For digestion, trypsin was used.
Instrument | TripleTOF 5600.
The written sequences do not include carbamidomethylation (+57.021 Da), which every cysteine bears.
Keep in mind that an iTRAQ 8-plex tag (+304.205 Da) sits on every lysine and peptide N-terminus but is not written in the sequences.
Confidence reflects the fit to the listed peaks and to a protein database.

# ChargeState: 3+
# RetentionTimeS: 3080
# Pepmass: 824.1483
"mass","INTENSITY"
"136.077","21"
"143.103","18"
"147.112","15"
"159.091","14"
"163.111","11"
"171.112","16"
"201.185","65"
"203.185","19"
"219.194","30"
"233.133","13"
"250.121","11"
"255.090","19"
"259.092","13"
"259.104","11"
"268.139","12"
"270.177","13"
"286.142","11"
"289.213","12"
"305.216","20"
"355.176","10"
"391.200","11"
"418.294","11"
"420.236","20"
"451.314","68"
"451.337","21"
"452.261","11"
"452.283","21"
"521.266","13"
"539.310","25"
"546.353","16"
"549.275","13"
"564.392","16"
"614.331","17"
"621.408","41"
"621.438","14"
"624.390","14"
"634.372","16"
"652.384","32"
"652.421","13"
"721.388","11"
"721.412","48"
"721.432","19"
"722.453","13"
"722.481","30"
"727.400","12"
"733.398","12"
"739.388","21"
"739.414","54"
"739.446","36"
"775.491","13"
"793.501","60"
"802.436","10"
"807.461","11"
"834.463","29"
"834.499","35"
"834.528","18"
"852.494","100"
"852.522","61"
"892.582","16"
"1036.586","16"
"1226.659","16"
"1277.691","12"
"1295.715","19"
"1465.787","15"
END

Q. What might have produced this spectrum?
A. FSLSIPSTTGLGLVATGLK 99%

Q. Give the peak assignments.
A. [(451.314, "y1"), (564.392, "y2"), (722.481, "y4"), (793.501, "y5"), (892.582, "y6"), (452.283, "b1"), (539.310, "b2"), (652.384, "b3"), (852.522, "b5"), (1036.586, "b7"), (1295.715, "b10"), (775.491, "y5-18"), (721.412, "b4-18"), (834.499, "b5-18"), (1277.691, "b10-18"), (624.390, "a3")]

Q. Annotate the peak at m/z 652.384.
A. That's b3 at m/z 652.384, in other words the first 3 residues (FSL), charge 1+.

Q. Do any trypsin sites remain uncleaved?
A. There are none.